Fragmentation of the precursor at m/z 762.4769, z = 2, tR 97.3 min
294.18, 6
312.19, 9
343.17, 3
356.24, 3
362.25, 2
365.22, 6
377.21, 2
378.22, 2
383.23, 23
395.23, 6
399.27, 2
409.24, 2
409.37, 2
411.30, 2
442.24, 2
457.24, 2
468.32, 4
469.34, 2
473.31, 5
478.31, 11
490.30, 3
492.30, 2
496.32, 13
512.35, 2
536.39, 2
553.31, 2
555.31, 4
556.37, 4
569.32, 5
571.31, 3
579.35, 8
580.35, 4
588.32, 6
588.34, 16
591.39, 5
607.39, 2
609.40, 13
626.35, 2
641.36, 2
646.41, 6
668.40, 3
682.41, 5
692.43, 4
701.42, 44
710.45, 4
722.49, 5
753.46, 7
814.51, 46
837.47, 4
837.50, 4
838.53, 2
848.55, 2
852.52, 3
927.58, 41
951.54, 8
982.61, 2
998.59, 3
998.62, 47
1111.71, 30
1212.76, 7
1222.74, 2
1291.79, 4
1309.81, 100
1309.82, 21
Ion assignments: y4 (473.31), y5 +D (588.34), y6 +I (701.42), y7 +L (814.51), y8 +L (927.58), y9 +A (998.62), y10 +L (1111.71), y10²⁺ (556.37), y11 +T (1212.76), y12 +P (1309.81), b3 +TIP (312.19), b7 (710.45), y5-NH3 (571.31), y12-H2O (1291.79), y12-H2O²⁺ (646.41), b3-H2O (294.18), b4-H2O (395.23), b6-H2O (579.35), b7-H2O (692.43), parent-H2O²⁺ (753.46), internal PTLA (383.23), internal LALL (411.30), internal PTLAL (496.32), internal PTLALL (609.40)
Sequence: TIPTLALLIDNIVK - low; else TLPTIALLIDNIVK - low
The sequence fits with Ile and with Leu.
Observed mass: 1522.939 Da

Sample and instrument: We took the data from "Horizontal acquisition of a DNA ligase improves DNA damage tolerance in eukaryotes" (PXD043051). This one is from Adineta vaga. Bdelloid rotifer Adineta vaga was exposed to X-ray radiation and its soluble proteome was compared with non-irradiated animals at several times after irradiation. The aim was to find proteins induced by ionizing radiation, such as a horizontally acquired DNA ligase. Recorded for this sample: material: whole animal soluble protein extract. The proteins had been digested by trypsin. These spectra were measured on timsTOF Pro.